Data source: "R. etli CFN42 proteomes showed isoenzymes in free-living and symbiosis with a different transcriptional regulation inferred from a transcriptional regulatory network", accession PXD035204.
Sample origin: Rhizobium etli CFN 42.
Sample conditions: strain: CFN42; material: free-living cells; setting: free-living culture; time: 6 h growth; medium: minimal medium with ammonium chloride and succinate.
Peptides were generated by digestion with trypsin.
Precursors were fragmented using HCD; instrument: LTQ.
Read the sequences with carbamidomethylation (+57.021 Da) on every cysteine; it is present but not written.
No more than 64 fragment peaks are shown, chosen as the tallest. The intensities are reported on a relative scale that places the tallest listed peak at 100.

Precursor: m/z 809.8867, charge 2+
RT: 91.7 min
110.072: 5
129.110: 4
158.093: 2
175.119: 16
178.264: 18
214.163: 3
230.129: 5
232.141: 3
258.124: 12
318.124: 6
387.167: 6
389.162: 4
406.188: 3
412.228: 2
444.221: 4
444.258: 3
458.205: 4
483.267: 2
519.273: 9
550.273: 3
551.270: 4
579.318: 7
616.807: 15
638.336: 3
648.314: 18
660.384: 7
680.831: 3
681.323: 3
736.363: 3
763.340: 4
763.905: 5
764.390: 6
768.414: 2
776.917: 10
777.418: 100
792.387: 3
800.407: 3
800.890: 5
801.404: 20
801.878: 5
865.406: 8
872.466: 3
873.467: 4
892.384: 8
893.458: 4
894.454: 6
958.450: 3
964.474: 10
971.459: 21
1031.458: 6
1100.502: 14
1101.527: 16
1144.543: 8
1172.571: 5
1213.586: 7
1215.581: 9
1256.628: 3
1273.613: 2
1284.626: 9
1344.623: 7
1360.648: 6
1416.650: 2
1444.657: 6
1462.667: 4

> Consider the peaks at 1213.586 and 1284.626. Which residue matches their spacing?
Between the peaks lies a gap of 71.040, matching alanine (A), for which the residue mass is 71.037.

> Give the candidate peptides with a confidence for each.
AWEALREDEIACR
Certainty: 0.99

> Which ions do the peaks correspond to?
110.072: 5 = none
129.110: 4 = none
158.093: 2 = y1-NH3
175.119: 16 = y1
178.264: 18 = none
214.163: 3 = none
230.129: 5 = a2
232.141: 3 = none
258.124: 12 = b2
318.124: 6 = y2-NH3
387.167: 6 = b3
389.162: 4 = y3-NH3
406.188: 3 = y3
412.228: 2 = none
444.221: 4 = none
444.258: 3 = none
458.205: 4 = b4
483.267: 2 = none
519.273: 9 = y4
550.273: 3 = none
551.270: 4 = none
579.318: 7 = none
616.807: 15 = y10^2
638.336: 3 = none
648.314: 18 = y5
660.384: 7 = none
680.831: 3 = none
681.323: 3 = y11^2
736.363: 3 = none
763.340: 4 = y6
763.905: 5 = none
764.390: 6 = none
768.414: 2 = none
776.917: 10 = none
777.418: 100 = none
792.387: 3 = none
800.407: 3 = none
800.890: 5 = none
801.404: 20 = none
801.878: 5 = none
865.406: 8 = none
872.466: 3 = none
873.467: 4 = none
892.384: 8 = y7
893.458: 4 = none
894.454: 6 = none
958.450: 3 = none
964.474: 10 = none
971.459: 21 = b8
1031.458: 6 = y8-NH3
1100.502: 14 = b9
1101.527: 16 = none
1144.543: 8 = y9-NH3
1172.571: 5 = none
1213.586: 7 = b10
1215.581: 9 = y10-NH3
1256.628: 3 = a11
1273.613: 2 = none
1284.626: 9 = b11
1344.623: 7 = y11-NH3
1360.648: 6 = none
1416.650: 2 = none
1444.657: 6 = b12
1462.667: 4 = none

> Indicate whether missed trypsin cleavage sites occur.
1 missed, following R6.

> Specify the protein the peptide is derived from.
Amino acid ABC transporter, permease protein (braE, Q2K4Z8), residues 309 to 321.

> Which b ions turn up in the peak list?
b2, b3, b4, b8, b9, b10, b11 and b12.